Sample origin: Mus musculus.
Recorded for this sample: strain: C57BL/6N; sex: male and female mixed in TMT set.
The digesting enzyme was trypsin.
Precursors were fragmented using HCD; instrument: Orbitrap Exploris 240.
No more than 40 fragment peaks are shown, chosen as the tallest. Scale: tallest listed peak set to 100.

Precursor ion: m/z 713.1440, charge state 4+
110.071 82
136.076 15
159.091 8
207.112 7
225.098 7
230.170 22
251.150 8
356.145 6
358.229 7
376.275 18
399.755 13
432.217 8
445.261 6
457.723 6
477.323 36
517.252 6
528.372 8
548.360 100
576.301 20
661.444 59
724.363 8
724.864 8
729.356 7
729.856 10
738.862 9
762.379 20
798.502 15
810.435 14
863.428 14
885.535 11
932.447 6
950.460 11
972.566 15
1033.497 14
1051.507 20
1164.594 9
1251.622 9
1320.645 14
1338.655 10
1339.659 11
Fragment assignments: 810.435 -> y12^2+, 207.112 -> a2, 136.076 -> imm(Y), 230.170 -> whole tag
ID: YAGLK[TMT6plex]PEELPTC[Carbamidomethyl]ESLK[TMT6plex]DTIAR
Conf.: 0.60
Next best: -
Measured neutral mass: 2848.547 Da